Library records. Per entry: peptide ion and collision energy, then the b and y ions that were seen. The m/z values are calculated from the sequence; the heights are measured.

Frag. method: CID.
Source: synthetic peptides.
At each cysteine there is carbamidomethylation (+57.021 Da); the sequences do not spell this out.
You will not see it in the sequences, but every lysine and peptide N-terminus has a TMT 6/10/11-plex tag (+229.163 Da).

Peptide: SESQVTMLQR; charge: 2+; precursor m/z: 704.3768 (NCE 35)
303.178 / 95 (y2),
317.202 / 111 (b1),
374.213 / 32 (y6^2),
416.262 / 127 (y3),
446.245 / 555 (b2),
481.758 / 16 (y8^2),
533.277 / 222 (b3),
546.279 / 32 (y9^2),
547.302 / 238 (y4),
648.350 / 507 (y5),
661.335 / 824 (b4),
747.418 / 222 (y6),
760.404 / 491 (b5),
861.452 / 523 (b6),
875.477 / 127 (y7),
962.509 / 999 (y8),
992.492 / 539 (b7),
1091.551 / 238 (y9),
1105.576 / 523 (b8),
1233.635 / 444 (b9)

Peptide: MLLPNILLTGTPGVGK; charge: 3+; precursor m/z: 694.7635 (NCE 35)
343.724 / 301 (y5^2),
376.276 / 97 (y1),
394.247 / 54 (y6^2),
433.297 / 816 (y2),
473.282 / 32 (y8^2),
474.295 / 21 (b2),
529.824 / 32 (y9^2),
532.366 / 129 (y3),
586.366 / 11 (y10^2),
587.379 / 140 (b3),
589.387 / 408 (y4),
684.432 / 21 (b4),
686.440 / 999 (y5),
699.930 / 43 (y12^2),
787.488 / 118 (y6),
798.474 / 140 (b5),
844.509 / 225 (y7),
911.559 / 236 (b6),
945.557 / 64 (y8),
1024.643 / 183 (b7),
1058.641 / 11 (y9),
1137.727 / 172 (b8),
1238.774 / 86 (b9),
1295.796 / 21 (b10),
1396.844 / 118 (b11),
1398.852 / 21 (y12)

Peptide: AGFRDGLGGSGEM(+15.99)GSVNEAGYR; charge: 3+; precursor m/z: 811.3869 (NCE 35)
388.716 / 999 (b5^2),
466.241 / 666 (y4),
667.339 / 999 (b12^2),
709.326 / 333 (y6),
952.448 / 999 (y9),
983.960 / 999 (b18^2),
1129.521 / 333 (b21^2)

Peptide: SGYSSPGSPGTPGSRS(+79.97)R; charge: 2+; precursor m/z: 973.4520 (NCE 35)
342.117 / 60 (y2),
374.224 / 70 (b2),
449.201 / 20 (y8^2),
498.218 / 90 (y3),
537.287 / 130 (b3),
541.243 / 50 (y10^2),
569.754 / 40 (y11^2),
585.250 / 120 (y4),
618.280 / 200 (y12^2),
624.319 / 250 (b4),
642.272 / 310 (y5),
661.796 / 30 (y13^2),
705.312 / 30 (y14^2),
711.351 / 669 (b5),
739.325 / 400 (y6),
786.844 / 120 (y15^2),
802.897 / 170 (b15^2),
808.404 / 300 (b6),
815.354 / 120 (y16^2),
840.372 / 220 (y7),
865.425 / 160 (b7),
886.396 / 300 (b16^2),
897.394 / 719 (y8),
952.457 / 999 (b8),
994.447 / 310 (y9),
1049.510 / 90 (b9),
1081.479 / 150 (y10),
1106.532 / 50 (b10),
1138.500 / 170 (y11),
1207.579 / 280 (b11),
1235.553 / 430 (y12),
1304.632 / 70 (b12),
1322.585 / 60 (y13),
1361.653 / 10 (b13),
1409.617 / 70 (y14),
1604.787 / 30 (b15),
1771.785 / 20 (b16)

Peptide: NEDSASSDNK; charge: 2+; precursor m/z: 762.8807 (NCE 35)
344.213 / 110 (b1),
376.276 / 90 (y1),
473.256 / 330 (b2),
490.319 / 839 (y2),
588.283 / 999 (b3),
591.278 / 20 (y9^2),
605.346 / 60 (y3),
675.315 / 130 (b4),
692.378 / 100 (y4),
746.352 / 230 (b5),
779.410 / 150 (y5),
833.384 / 70 (b6),
850.447 / 90 (y6),
920.416 / 70 (b7),
937.479 / 759 (y7),
1035.443 / 899 (b8),
1052.506 / 190 (y8),
1149.486 / 60 (b9),
1181.548 / 40 (y9)

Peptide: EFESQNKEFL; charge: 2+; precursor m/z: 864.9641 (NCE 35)
359.213 / 140 (b1),
506.281 / 100 (b2),
635.324 / 260 (b3),
661.361 / 260 (b7^2),
685.861 / 10 (y9^2),
722.356 / 70 (b4),
725.883 / 999 (b8^2),
765.471 / 100 (y4),
799.417 / 729 (b9^2),
850.414 / 70 (b5),
879.514 / 90 (y5),
964.457 / 70 (b6),
1007.572 / 40 (y6),
1094.604 / 270 (y7),
1223.647 / 80 (y8),
1370.715 / 170 (y9)

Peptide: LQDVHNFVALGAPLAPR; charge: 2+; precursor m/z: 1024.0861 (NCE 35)
343.209 / 130 (y3),
456.293 / 10 (y4),
471.313 / 130 (b2),
553.346 / 210 (y5),
586.340 / 999 (b3),
591.827 / 70 (b8^2),
624.383 / 70 (y6),
627.346 / 110 (b9^2),
681.404 / 290 (y7),
683.888 / 50 (b10^2),
685.408 / 310 (b4),
712.398 / 90 (b11^2),
731.420 / 10 (y14^2),
747.917 / 40 (b12^2),
788.933 / 20 (y15^2),
794.488 / 240 (y8),
796.443 / 20 (b13^2),
822.467 / 190 (b5),
852.963 / 30 (y16^2),
852.985 / 20 (b14^2),
865.525 / 350 (y9),
888.504 / 40 (b15^2),
936.510 / 250 (b6),
964.594 / 260 (y10),
1083.578 / 200 (b7),
1111.662 / 270 (y11),
1182.647 / 240 (b8),
1225.705 / 420 (y12),
1253.684 / 200 (b9),
1362.764 / 589 (y13),
1366.768 / 160 (b10),
1423.790 / 90 (b11),
1461.833 / 689 (y14),
1494.827 / 180 (b12),
1576.859 / 140 (y15),
1591.879 / 10 (b13),
1704.918 / 130 (y16),
1776.001 / 40 (b15),
1873.053 / 30 (b16)

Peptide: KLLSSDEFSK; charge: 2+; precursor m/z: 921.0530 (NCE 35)
376.276 / 130 (y1),
463.308 / 140 (y2),
551.847 / 50 (b6^2),
587.428 / 400 (b1),
610.376 / 300 (y3),
616.369 / 10 (b7^2),
700.512 / 210 (b2),
733.419 / 30 (b9^2),
739.419 / 839 (y4),
813.596 / 280 (b3),
854.446 / 60 (y5),
900.628 / 120 (b4),
941.478 / 110 (y6),
987.660 / 30 (b5),
1028.510 / 250 (y7),
1102.687 / 999 (b6),
1141.594 / 210 (y8),
1231.730 / 210 (b7),
1254.678 / 390 (y9),
1378.798 / 130 (b8),
1465.830 / 110 (b9)

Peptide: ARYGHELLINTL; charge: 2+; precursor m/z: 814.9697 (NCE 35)
301.207 / 10 (b1),
347.193 / 10 (y3),
457.308 / 30 (b2),
472.251 / 210 (b6^2),
528.793 / 380 (b7^2),
585.335 / 589 (b8^2),
620.372 / 30 (b3),
641.877 / 480 (b9^2),
677.393 / 40 (b4),
686.445 / 20 (y6),
698.899 / 999 (b10^2),
749.422 / 420 (b11^2),
943.495 / 110 (b6),
1056.579 / 90 (b7),
1169.663 / 130 (b8),
1172.631 / 10 (y10),
1282.747 / 110 (b9),
1328.732 / 20 (y11),
1396.790 / 10 (b10)

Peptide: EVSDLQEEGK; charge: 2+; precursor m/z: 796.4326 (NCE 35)
359.213 / 200 (b1),
376.276 / 60 (y1),
433.297 / 410 (y2),
458.281 / 170 (b2),
545.313 / 70 (b3),
562.340 / 260 (y3),
660.340 / 999 (b4),
691.382 / 210 (y4),
773.424 / 240 (b5),
819.441 / 130 (y5),
901.483 / 160 (b6),
932.525 / 789 (y6),
1030.525 / 210 (b7),
1047.552 / 90 (y7),
1134.584 / 280 (y8),
1159.568 / 270 (b8),
1216.589 / 60 (b9),
1233.652 / 240 (y9)

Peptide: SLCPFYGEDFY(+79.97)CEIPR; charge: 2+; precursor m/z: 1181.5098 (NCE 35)
385.256 / 80 (y3),
430.286 / 160 (b2),
514.298 / 40 (y4),
590.317 / 589 (b3),
674.329 / 110 (y5),
683.263 / 60 (y10^2),
687.370 / 30 (b4),
834.438 / 290 (b5),
838.329 / 20 (y12^2),
886.855 / 60 (y13^2),
917.359 / 100 (y6),
966.870 / 80 (y14^2),
997.501 / 460 (b6),
1023.412 / 10 (y15^2),
1054.523 / 190 (b7),
1064.427 / 999 (y7),
1183.566 / 50 (b8),
1298.592 / 819 (b9),
1308.497 / 40 (y9),
1365.518 / 450 (y10),
1445.661 / 100 (b10),
1528.581 / 300 (y11),
1675.650 / 190 (y12),
1688.691 / 90 (b11),
1772.703 / 649 (y13),
1848.721 / 30 (b12),
1932.733 / 50 (y14),
1977.764 / 130 (b13)

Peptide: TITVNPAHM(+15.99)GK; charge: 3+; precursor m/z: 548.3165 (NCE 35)
290.670 / 36 (y3^2),
359.199 / 642 (y4^2),
376.276 / 214 (y1),
394.718 / 71 (y5^2),
433.297 / 820 (y2),
443.244 / 535 (y6^2),
444.302 / 107 (b2),
500.266 / 71 (y7^2),
532.309 / 999 (b8^2),
580.333 / 571 (y3),
600.324 / 71 (y9^2),
605.826 / 392 (b9^2),
634.337 / 143 (b10^2),
644.418 / 143 (b4),
656.866 / 36 (y10^2),
717.392 / 321 (y4),
758.461 / 963 (b5),
926.551 / 714 (b7)

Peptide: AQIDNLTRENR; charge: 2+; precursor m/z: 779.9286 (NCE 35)
289.162 / 90 (y2),
301.207 / 30 (b1),
418.204 / 20 (y3),
429.266 / 80 (b2),
451.744 / 30 (y7^2),
542.350 / 60 (b3),
571.330 / 30 (b8^2),
574.306 / 30 (y4),
629.829 / 10 (y10^2),
635.851 / 20 (b9^2),
657.377 / 999 (b4),
675.353 / 20 (y5),
692.873 / 170 (b10^2),
788.437 / 10 (y6),
884.504 / 100 (b6),
902.480 / 490 (y7),
985.552 / 30 (b7),
1017.507 / 20 (y8),
1141.653 / 30 (b8),
1270.695 / 180 (b9),
1384.738 / 90 (b10)